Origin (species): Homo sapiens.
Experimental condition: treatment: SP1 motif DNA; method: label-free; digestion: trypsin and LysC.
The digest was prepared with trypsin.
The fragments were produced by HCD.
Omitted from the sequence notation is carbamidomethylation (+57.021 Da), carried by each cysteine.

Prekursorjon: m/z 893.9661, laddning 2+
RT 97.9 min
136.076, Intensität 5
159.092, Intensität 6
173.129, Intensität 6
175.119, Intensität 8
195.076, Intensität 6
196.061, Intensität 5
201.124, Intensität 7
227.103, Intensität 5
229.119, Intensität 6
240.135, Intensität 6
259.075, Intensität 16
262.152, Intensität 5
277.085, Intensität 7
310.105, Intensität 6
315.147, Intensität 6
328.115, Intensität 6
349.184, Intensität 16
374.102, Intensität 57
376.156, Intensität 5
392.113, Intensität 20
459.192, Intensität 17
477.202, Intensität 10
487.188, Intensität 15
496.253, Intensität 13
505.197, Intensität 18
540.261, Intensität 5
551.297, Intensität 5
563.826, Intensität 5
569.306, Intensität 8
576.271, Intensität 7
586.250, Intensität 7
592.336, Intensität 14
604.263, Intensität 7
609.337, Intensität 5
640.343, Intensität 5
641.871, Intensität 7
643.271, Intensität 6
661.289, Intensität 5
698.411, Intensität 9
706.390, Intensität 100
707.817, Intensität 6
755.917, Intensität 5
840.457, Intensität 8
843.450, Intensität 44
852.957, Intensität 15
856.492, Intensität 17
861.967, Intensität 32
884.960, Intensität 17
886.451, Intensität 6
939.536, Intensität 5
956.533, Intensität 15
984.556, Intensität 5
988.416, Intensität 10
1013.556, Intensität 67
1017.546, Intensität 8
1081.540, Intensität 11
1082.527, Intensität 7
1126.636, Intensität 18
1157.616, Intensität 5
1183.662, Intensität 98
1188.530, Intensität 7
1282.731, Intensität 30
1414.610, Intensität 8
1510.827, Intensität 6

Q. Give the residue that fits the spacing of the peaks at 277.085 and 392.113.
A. Gap of 115.028 observed, consistent with residue mass 115.027 for aspartate (D).

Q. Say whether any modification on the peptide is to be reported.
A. Yes, record oxidation on M2.

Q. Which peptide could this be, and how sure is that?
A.
  EM(+15.99)DLVGLGLHPLFSSR [0.99]

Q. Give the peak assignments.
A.
y1: 175.12
int. DL-CO: 201.12
int. DL: 229.12
b2-H2O: 259.08
y2: 262.15
b2: 277.09
b3-CH4SO: 328.12
y3: 349.18
b3-H2O: 374.10
int. M(+15.99)DL: 376.16
b3: 392.11
a4: 477.20
b4-H2O: 487.19
y4: 496.25
b4: 505.20
y10++: 563.83
a5: 576.27
b5-H2O: 586.25
y11++: 592.34
b5: 604.26
y5: 609.34
y12++: 641.87
b6-H2O: 643.27
b6: 661.29
y13++: 698.41
y6: 706.39
y14++: 755.92
y7: 843.45
p-CH4SO++: 861.97
p-H2O++: 884.96
y8: 956.53
y9: 1013.56
b10-CH4SO: 1017.55
b10: 1081.54
y10: 1126.64
y11: 1183.66
y12: 1282.73

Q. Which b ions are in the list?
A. b2, b3, b4, b5, b6 and b10.